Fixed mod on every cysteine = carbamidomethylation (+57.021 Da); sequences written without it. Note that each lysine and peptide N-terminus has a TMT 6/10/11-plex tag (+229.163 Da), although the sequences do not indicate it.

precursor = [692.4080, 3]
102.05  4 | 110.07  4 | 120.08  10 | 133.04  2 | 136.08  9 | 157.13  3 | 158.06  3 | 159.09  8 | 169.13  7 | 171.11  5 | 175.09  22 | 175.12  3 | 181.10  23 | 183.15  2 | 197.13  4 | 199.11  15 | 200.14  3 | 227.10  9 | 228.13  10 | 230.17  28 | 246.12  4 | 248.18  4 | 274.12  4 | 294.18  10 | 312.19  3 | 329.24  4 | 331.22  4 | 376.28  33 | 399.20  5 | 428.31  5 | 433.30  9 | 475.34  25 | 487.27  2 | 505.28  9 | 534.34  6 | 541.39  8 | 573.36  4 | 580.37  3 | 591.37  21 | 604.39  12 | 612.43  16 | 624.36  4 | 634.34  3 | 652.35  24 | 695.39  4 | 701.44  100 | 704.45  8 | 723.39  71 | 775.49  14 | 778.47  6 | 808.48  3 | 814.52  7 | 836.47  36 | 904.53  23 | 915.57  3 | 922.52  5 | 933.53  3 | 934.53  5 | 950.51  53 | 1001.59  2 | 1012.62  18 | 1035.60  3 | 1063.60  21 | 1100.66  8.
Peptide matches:
1. TSSFALNLPTLPEVK (near certain)
Elemental formula: C90[13C]8H161N19[15N]2O27; Bond coverage: 13 of 14; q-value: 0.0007; Organism: Homo sapiens; Observed mass: 2074.202 Da
Fragment ions:
ion	m/z
immonium E	102.05
immonium F	120.08
internal-PT-CO	171.11
internal-PT-H2O	181.10
internal-PT	199.11
internal-LN-CO	200.14
internal-PE	227.10
internal-LN	228.13
intact tag	230.17
y3-NH3++	294.18
internal-LPT	312.19
b1	331.22
y1	376.28
y2	475.34
b3-H2O	487.27
b3	505.28
y3	604.39
a4	624.36
b4-H2O	634.34
b4	652.35
a5	695.39
y4	701.44
b5	723.39
a6	808.48
y5	814.52
b6	836.47
y6	915.57
a7	922.52
b7	950.51
y7	1012.62
a8	1035.60
b8	1063.60

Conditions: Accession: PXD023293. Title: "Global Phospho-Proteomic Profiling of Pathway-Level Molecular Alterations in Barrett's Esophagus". In terms of species, the sample is from Homo sapiens. Experimental condition: material: esophageal biopsy; multiplexed: Barrett's esophagus, paired adjacent normal and non-Barrett's control biopsies. Digested with trypsin. The measurements were made on Q Exactive HF-X. These are deconvoluted peaks, so an ion of higher charge, the precursor included, can appear at its 1+ m/z.